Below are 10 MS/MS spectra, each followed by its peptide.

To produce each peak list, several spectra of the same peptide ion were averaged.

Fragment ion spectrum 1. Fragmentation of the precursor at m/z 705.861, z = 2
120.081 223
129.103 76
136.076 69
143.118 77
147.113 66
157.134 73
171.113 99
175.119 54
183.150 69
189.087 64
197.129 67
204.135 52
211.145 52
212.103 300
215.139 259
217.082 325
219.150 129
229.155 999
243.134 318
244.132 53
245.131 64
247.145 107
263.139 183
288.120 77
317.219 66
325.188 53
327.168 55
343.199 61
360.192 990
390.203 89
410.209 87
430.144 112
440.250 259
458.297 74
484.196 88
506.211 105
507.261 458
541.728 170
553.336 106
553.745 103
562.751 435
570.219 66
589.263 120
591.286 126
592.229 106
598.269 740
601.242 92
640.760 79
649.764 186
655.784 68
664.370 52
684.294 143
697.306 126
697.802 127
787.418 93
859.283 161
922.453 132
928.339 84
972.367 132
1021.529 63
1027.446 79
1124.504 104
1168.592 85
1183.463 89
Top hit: IEFVEEFAELGK [fairly high]
Mods: none
Intensity explained: 15%
Order taken from the database: I1-E2, F7-E9
Fragment matches:
120.081 223 Imm-F
129.103 76 y1-H2O+
136.076 69 ?
143.118 77 ?
147.113 66 y1+
157.134 73 ?
171.113 99 ?
175.119 54 ?
183.150 69 ?
189.087 64 ?
197.129 67 ?
204.135 52 y2+
211.145 52 ?
212.103 300 ?
215.139 259 a2+
217.082 325 ?
219.150 129 ?
229.155 999 ?
243.134 318 b2+
244.132 53 ?
245.131 64 ?
247.145 107 ?
263.139 183 ?
288.120 77 ?
317.219 66 y3+
325.188 53 ?
327.168 55 ?
343.199 61 ?
360.192 990 ?
390.203 89 b3+
410.209 87 ?
430.144 112 ?
440.250 259 ?
458.297 74 ?
484.196 88 ?
506.211 105 ?
507.261 458 ?
541.728 170 ?
553.336 106 ?
553.745 103 ?
562.751 435 ?
570.219 66 ?
589.263 120 ?
591.286 126 ?
592.229 106 ?
598.269 740 ?
601.242 92 ?
640.760 79 ?
649.764 186 ?
655.784 68 ?
664.370 52 y6+
684.294 143 ?
697.306 126 ?
697.802 127 ?
787.418 93 ?
859.283 161 ?
922.453 132 y8+
928.339 84 ?
972.367 132 ?
1021.529 63 y9+
1027.446 79 ?
1124.504 104 ?
1168.592 85 y10+
1183.463 89 ?

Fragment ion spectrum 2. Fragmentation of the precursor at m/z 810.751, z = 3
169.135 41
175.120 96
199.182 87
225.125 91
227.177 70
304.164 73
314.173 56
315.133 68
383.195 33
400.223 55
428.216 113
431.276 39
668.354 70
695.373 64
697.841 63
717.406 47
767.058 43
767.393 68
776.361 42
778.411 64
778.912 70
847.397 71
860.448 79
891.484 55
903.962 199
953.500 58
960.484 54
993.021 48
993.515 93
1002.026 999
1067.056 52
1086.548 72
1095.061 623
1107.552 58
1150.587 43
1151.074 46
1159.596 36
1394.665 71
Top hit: IQGEPVSGQLNLAGSFDRKEER [fairly high]
Mods: none
Intensity explained: 69%
Source protein: Translocation and assembly module subunit TamB (tamB, P39321)
Protein's organism: Escherichia coli
Order taken from the database: I1-Q2, G3-E4, G8-D17, R18-E20
Fragment matches:
169.135 41 ?
175.120 96 y1+
199.182 87 ?
225.125 91 b2-NH3+
227.177 70 ?
304.164 73 y2+
314.173 56 ?
315.133 68 internal QGE
383.195 33 internal GEPV
400.223 55 a4+
428.216 113 b4+
431.276 39 ?
668.354 70 ?
695.373 64 ?
697.841 63 ?
717.406 47 y5+
767.058 43 ?
767.393 68 ?
776.361 42 ?
778.411 64 ?
778.912 70 ?
847.397 71 ?
860.448 79 y15++
891.484 55 ?
903.962 199 y16++
953.500 58 y17++
960.484 54 ?
993.021 48 y18-H2O++
993.515 93 y18-NH3++
1002.026 999 y18++
1067.056 52 ?
1086.548 72 y20-NH3++
1095.061 623 y20++
1107.552 58 ?
1150.587 43 ?
1151.074 46 ?
1159.596 36 ?
1394.665 71 ?

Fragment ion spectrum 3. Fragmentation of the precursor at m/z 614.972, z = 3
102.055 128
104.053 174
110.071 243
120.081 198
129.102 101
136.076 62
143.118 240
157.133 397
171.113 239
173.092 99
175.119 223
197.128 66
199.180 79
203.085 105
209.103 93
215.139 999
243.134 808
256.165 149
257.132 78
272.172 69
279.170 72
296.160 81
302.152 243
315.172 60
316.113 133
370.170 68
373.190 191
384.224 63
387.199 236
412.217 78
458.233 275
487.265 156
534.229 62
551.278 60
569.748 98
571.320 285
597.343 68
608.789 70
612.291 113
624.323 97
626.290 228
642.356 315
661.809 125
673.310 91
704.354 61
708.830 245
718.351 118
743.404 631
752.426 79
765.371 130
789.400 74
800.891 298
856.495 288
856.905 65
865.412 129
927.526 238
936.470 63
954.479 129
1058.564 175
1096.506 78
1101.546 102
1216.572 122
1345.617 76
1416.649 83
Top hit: IEALAEDFSDKHHALF [high]
Mods: none
Intensity explained: 44%
Source protein: Glutamine--fructose-6-phosphate aminotransferase [isomerizing] (glmS, P17169)
Protein's organism: Escherichia coli
Order taken from the database: S9-D10, H13-A14, L15-F16
Fragment matches:
102.055 128 Imm-E
104.053 174 ?
110.071 243 Imm-H
120.081 198 Imm-F
129.102 101 ?
136.076 62 ?
143.118 240 ?
157.133 397 ?
171.113 239 ?
173.092 99 ?
175.119 223 ?
197.128 66 ?
199.180 79 ?
203.085 105 ?
209.103 93 ?
215.139 999 a2+
243.134 808 b2+
256.165 149 internal ALA
257.132 78 ?
272.172 69 ?
279.170 72 y2+
296.160 81 b3-H2O+
302.152 243 ?
315.172 60 ?
316.113 133 internal AED
370.170 68 ?
373.190 191 ?
384.224 63 ?
387.199 236 ?
412.217 78 ?
458.233 275 ?
487.265 156 y4+
534.229 62 ?
551.278 60 y9++
569.748 98 ?
571.320 285 ?
597.343 68 ?
608.789 70 y10++
612.291 113 ?
624.323 97 y5+
626.290 228 ?
642.356 315 ?
661.809 125 ?
673.310 91 y11++
704.354 61 ?
708.830 245 y12++
718.351 118 ?
743.404 631 ?
752.426 79 y6+
765.371 130 y13++
789.400 74 ?
800.891 298 y14++
856.495 288 ?
856.905 65 y15-NH3++
865.412 129 y15++
927.526 238 ?
936.470 63 y8-H2O+
954.479 129 y8+
1058.564 175 ?
1096.506 78 ?
1101.546 102 y9+
1216.572 122 y10+
1345.617 76 y11+
1416.649 83 y12+

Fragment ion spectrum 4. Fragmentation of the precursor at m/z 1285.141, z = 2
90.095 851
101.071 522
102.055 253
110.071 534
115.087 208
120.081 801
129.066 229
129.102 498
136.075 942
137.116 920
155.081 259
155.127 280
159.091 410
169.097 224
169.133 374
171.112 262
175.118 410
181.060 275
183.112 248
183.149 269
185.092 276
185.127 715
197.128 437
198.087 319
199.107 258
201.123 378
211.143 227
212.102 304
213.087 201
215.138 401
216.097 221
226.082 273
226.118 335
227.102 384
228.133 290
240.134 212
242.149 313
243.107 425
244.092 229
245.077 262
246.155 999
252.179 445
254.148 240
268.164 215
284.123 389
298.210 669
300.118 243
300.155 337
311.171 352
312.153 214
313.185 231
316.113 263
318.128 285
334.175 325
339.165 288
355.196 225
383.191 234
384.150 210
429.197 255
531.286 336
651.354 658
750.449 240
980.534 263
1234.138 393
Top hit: IADELEAQSEIILNANAQDVADAR [fairly high]
Mods: none
Intensity explained: 16%
Source protein: Gamma-glutamyl phosphate reductase (proA, P07004)
Protein's organism: Escherichia coli
Order taken from the database: I1-A2, L5-D19, V20-D22
Fragment matches:
90.095 851 ?
101.071 522 Imm-Q
102.055 253 Imm-E
110.071 534 ?
115.087 208 ?
120.081 801 ?
129.066 229 ?
129.102 498 ?
136.075 942 ?
137.116 920 ?
155.081 259 ?
155.127 280 ?
159.091 410 ?
169.097 224 ?
169.133 374 ?
171.112 262 ?
175.118 410 y1+
181.060 275 ?
183.112 248 ?
183.149 269 ?
185.092 276 ?
185.127 715 b2+
197.128 437 ?
198.087 319 ?
199.107 258 ?
201.123 378 ?
211.143 227 ?
212.102 304 ?
213.087 201 ?
215.138 401 ?
216.097 221 ?
226.082 273 ?
226.118 335 ?
227.102 384 ?
228.133 290 ?
240.134 212 ?
242.149 313 ?
243.107 425 ?
244.092 229 ?
245.077 262 ?
246.155 999 y2+
252.179 445 ?
254.148 240 ?
268.164 215 ?
284.123 389 ?
298.210 669 ?
300.118 243 ?
300.155 337 b3+
311.171 352 ?
312.153 214 ?
313.185 231 ?
316.113 263 ?
318.128 285 ?
334.175 325 ?
339.165 288 ?
355.196 225 ?
383.191 234 ?
384.150 210 ?
429.197 255 b4+
531.286 336 y5+
651.354 658 ?
750.449 240 ?
980.534 263 ?
1234.138 393 ?

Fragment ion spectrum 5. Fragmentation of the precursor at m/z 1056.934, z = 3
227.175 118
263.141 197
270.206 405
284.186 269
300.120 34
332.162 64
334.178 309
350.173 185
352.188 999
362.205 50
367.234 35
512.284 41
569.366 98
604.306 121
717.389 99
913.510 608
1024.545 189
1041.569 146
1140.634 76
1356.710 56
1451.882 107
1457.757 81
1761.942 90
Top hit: ILLSAAITVNDKLVFITDTVQPVINQGGTK [fairly high]
Mods: none
Intensity explained: 41%
Source protein: Uncharacterized lipoprotein YbaY (ybaY, P77717)
Protein's organism: Escherichia coli
Order taken from the database: L3-A6, I7-V14, F15-I16, D18-T19, P22-V23, N25-Q26, G27-K30
Fragment matches:
227.175 118 b2+
263.141 197 ?
270.206 405 ?
284.186 269 ?
300.120 34 ?
332.162 64 ?
334.178 309 ?
350.173 185 ?
352.188 999 ?
362.205 50 y4+
367.234 35 ?
512.284 41 y10-H2O++
569.366 98 b6+
604.306 121 y6+
717.389 99 y7+
913.510 608 y9+
1024.545 189 y10-NH3+
1041.569 146 y10+
1140.634 76 y11+
1356.710 56 y13+
1451.882 107 b14+
1457.757 81 y14+
1761.942 90 ?

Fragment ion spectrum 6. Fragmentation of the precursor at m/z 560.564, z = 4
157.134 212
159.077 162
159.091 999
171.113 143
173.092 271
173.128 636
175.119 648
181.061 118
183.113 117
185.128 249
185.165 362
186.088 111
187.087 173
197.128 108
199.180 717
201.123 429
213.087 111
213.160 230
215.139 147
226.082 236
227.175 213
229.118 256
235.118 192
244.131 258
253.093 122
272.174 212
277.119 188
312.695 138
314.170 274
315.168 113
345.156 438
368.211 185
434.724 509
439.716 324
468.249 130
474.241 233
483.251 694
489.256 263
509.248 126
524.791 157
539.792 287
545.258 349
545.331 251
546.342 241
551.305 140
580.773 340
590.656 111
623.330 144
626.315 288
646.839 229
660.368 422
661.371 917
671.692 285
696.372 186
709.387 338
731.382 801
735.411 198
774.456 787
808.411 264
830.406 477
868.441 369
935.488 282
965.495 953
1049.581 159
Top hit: ILKDHQIVVDIPHGEAWLR [high]
Mods: none
Intensity explained: 52%
Source protein: NAD(P)H-flavin reductase (fre, P0AEN1)
Protein's organism: Escherichia coli
Order taken from the database: K3-D4, H5-Q6, V9-D10, G14-L18
Fragment matches:
157.134 212 ?
159.077 162 ?
159.091 999 Imm-W
171.113 143 ?
173.092 271 ?
173.128 636 ?
175.119 648 y1+
181.061 118 ?
183.113 117 ?
185.128 249 ?
185.165 362 internal IV-CO
186.088 111 ?
187.087 173 ?
197.128 108 ?
199.180 717 a2+
201.123 429 internal DI-CO
213.087 111 ?
213.160 230 internal IV
215.139 147 ?
226.082 236 ?
227.175 213 b2+
229.118 256 internal DI
235.118 192 internal PH
244.131 258 internal KD
253.093 122 internal DH
272.174 212 ?
277.119 188 ?
312.695 138 ?
314.170 274 internal VVD
315.168 113 internal VVD iso1
345.156 438 ?
368.211 185 b6++
434.724 509 y7++
439.716 324 ?
468.249 130 ?
474.241 233 y8-H2O++
483.251 694 y8++
489.256 263 ?
509.248 126 internal KDHQ
524.791 157 ?
539.792 287 y9++
545.258 349 ?
545.331 251 ?
546.342 241 ?
551.305 140 ?
580.773 340 ?
590.656 111 y15+++
623.330 144 ?
626.315 288 ?
646.839 229 y11++
660.368 422 ?
661.371 917 ?
671.692 285 y17+++
696.372 186 y12++
709.387 338 y18+++
731.382 801 y6+
735.411 198 b6+
774.456 787 ?
808.411 264 ?
830.406 477 ?
868.441 369 y7+
935.488 282 ?
965.495 953 y8+
1049.581 159 ?

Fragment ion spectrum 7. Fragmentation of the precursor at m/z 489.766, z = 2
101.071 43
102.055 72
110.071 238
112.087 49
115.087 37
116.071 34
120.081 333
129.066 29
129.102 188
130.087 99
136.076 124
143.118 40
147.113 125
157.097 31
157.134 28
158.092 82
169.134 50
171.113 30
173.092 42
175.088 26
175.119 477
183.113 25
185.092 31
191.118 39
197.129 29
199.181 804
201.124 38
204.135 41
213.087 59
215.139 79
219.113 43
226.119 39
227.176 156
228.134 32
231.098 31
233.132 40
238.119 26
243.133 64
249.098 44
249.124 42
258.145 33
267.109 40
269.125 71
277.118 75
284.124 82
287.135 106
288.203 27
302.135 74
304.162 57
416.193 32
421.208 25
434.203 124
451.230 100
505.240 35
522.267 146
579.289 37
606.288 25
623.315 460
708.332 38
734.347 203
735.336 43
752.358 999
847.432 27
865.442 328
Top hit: IIETAFER [high]
Mods: none
Intensity explained: 75%
Source protein: 2,3,4,5-tetrahydropyridine-2,6-dicarboxylate N-succinyltransferase (dapD, P0A9D8)
Protein's organism: Escherichia coli
Order taken from the database: none
Fragment matches:
101.071 43 ?
102.055 72 Imm-E
110.071 238 ?
112.087 49 Imm-R-NH3
115.087 37 ?
116.071 34 ?
120.081 333 Imm-F
129.066 29 ?
129.102 188 ?
130.087 99 ?
136.076 124 ?
143.118 40 ?
147.113 125 ?
157.097 31 ?
157.134 28 ?
158.092 82 y1-NH3+
169.134 50 ?
171.113 30 ?
173.092 42 internal TA
175.088 26 ?
175.119 477 y1+
183.113 25 ?
185.092 31 ?
191.118 39 internal AF-CO
197.129 29 ?
199.181 804 a2+
201.124 38 ?
204.135 41 ?
213.087 59 internal ET-H2O
215.139 79 internal IE-CO
219.113 43 internal AF
226.119 39 ?
227.176 156 b2+
228.134 32 ?
231.098 31 internal ET
233.132 40 ?
238.119 26 ?
243.133 64 internal IE
249.098 44 ?
249.124 42 internal FE-CO
258.145 33 ?
267.109 40 ?
269.125 71 ?
277.118 75 internal FE
284.124 82 internal ETA-H2O
287.135 106 y2-NH3+
288.203 27 ?
302.135 74 internal ETA
304.162 57 y2+
416.193 32 ?
421.208 25 ?
434.203 124 y3-NH3+
451.230 100 y3+
505.240 35 y4-NH3+
522.267 146 y4+
579.289 37 ?
606.288 25 y5-NH3+
623.315 460 y5+
708.332 38 ?
734.347 203 y6-H2O+
735.336 43 y6-NH3+
752.358 999 y6+
847.432 27 y7-H2O+
865.442 328 y7+

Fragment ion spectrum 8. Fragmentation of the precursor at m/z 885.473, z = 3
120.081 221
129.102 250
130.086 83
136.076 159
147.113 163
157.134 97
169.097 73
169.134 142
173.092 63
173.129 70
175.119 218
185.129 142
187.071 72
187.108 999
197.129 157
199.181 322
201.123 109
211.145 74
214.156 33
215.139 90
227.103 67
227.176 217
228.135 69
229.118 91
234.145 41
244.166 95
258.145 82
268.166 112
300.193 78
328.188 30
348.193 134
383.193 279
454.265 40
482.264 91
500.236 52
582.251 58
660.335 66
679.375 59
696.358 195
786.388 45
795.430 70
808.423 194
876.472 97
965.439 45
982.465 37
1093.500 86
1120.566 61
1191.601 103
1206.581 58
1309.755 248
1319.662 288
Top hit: IITDVHEPSQAQPVADVVDVIQLPA [fairly high]
Mods: none
Intensity explained: 44%
Source protein: 2-dehydro-3-deoxyphosphooctonate aldolase (kdsA, P0A715)
Protein's organism: Escherichia coli
Order taken from the database: T3-H6, P8-Q10, P13-Q22, P24-A25
Fragment matches:
120.081 221 ?
129.102 250 ?
130.086 83 ?
136.076 159 ?
147.113 163 ?
157.134 97 ?
169.097 73 y2-H2O+
169.134 142 ?
173.092 63 ?
173.129 70 ?
175.119 218 ?
185.129 142 ?
187.071 72 ?
187.108 999 y2+
197.129 157 ?
199.181 322 a2+
201.123 109 ?
211.145 74 ?
214.156 33 ?
215.139 90 ?
227.103 67 ?
227.176 217 b2+
228.135 69 ?
229.118 91 ?
234.145 41 ?
244.166 95 ?
258.145 82 ?
268.166 112 internal PVA
300.193 78 y3+
328.188 30 internal DVI
348.193 134 ?
383.193 279 internal PVAD
454.265 40 ?
482.264 91 internal PVADV
500.236 52 ?
582.251 58 ?
660.335 66 b12++
679.375 59 b6+
696.358 195 ?
786.388 45 ?
795.430 70 ?
808.423 194 b7+
876.472 97 ?
965.439 45 ?
982.465 37 ?
1093.500 86 ?
1120.566 61 b10+
1191.601 103 b11+
1206.581 58 ?
1309.755 248 ?
1319.662 288 b12+

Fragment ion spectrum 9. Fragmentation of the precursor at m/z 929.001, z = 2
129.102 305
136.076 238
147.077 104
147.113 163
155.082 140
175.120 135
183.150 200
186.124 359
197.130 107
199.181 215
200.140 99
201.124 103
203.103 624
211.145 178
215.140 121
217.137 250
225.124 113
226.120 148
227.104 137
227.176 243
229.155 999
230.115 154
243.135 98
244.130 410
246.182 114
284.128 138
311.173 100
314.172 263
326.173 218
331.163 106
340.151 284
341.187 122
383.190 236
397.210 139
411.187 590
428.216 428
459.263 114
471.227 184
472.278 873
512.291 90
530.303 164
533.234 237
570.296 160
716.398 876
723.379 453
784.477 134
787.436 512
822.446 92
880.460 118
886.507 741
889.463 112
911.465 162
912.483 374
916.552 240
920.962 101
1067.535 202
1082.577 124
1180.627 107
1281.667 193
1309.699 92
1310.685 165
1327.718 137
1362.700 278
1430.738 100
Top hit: IIYSVTINMVPNHLDK [high]
Mods: none
Intensity explained: 25%
Source protein: Membrane-bound lytic murein transglycosylase C (mltC, P0C066)
Protein's organism: Escherichia coli
Order taken from the database: Y3-V5, N8-M9, P11-N12, H13-D15
Fragment matches:
129.102 305 y1-H2O+
136.076 238 Imm-Y
147.077 104 ?
147.113 163 y1+
155.082 140 ?
175.120 135 ?
183.150 200 ?
186.124 359 ?
197.130 107 ?
199.181 215 a2+
200.140 99 ?
201.124 103 ?
203.103 624 ?
211.145 178 ?
215.140 121 ?
217.137 250 ?
225.124 113 ?
226.120 148 ?
227.104 137 ?
227.176 243 b2+
229.155 999 ?
230.115 154 ?
243.135 98 ?
244.130 410 y2-H2O+
246.182 114 ?
284.128 138 ?
311.173 100 internal VPN
314.172 263 ?
326.173 218 ?
331.163 106 ?
340.151 284 ?
341.187 122 ?
383.190 236 ?
397.210 139 ?
411.187 590 ?
428.216 428 ?
459.263 114 b4-H2O+
471.227 184 ?
472.278 873 ?
512.291 90 y4+
530.303 164 ?
533.234 237 ?
570.296 160 ?
716.398 876 ?
723.379 453 y6+
784.477 134 ?
787.436 512 ?
822.446 92 y7+
880.460 118 ?
886.507 741 b8-H2O+
889.463 112 ?
911.465 162 ?
912.483 374 ?
916.552 240 ?
920.962 101 ?
1067.535 202 y9+
1082.577 124 ?
1180.627 107 y10+
1281.667 193 y11+
1309.699 92 ?
1310.685 165 ?
1327.718 137 b12-H2O+
1362.700 278 ?
1430.738 100 ?

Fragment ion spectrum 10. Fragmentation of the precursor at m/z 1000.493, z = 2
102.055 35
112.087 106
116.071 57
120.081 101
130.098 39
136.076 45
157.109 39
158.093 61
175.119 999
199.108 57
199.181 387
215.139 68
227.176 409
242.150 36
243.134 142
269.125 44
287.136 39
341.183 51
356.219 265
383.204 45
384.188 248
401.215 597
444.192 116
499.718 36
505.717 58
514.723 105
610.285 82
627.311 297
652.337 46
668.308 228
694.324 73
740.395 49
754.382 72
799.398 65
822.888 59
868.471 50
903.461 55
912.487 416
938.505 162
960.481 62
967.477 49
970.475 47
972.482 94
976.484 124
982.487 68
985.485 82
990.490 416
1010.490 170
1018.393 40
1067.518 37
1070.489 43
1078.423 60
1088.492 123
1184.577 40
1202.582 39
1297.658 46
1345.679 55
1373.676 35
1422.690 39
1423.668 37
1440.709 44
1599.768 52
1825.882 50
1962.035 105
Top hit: ILELAGFLDSYIPEPER + a potassium ion in place of a proton (+37.956 Da) (site open) [high]
Fragment matches:
102.055 35 Imm-E
112.087 106 Imm-R-NH3
116.071 57 ?
120.081 101 Imm-F
130.098 39 ?
136.076 45 Imm-Y
157.109 39 y1-H2O+
158.093 61 y1-NH3+
175.119 999 y1+
199.108 57 ?
199.181 387 a2+
215.139 68 ?
227.176 409 b2+
242.150 36 internal LAG
243.134 142 ?
269.125 44 ?
287.136 39 y2-NH3+
341.183 51 ?
356.219 265 ?
383.204 45 y3-H2O+
384.188 248 y3-NH3+
401.215 597 y3+
444.192 116 ?
499.718 36 ?
505.717 58 ?
514.723 105 ?
610.285 82 y5-NH3+
627.311 297 y5+
652.337 46 ?
668.308 228 ?
694.324 73 ?
740.395 49 y6+
754.382 72 ?
799.398 65 ?
822.888 59 ?
868.471 50 ?
903.461 55 y7+
912.487 416 ?
938.505 162 ?
960.481 62 ?
967.477 49 ?
970.475 47 ?
972.482 94 y8-H2O+
976.484 124 ?
982.487 68 ?
985.485 82 ?
990.490 416 y8+
1010.490 170 b9+
1018.393 40 ?
1067.518 37 ?
1070.489 43 ?
1078.423 60 ?
1088.492 123 y9-NH3+
1184.577 40 ?
1202.582 39 ?
1297.658 46 ?
1345.679 55 a12+
1373.676 35 b12+
1422.690 39 y12+
1423.668 37 ?
1440.709 44 ?
1599.768 52 b14+
1825.882 50 b16+
1962.035 105 ?

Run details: The sample material stems from Escherichia coli. Precursor fragmentation: HCD.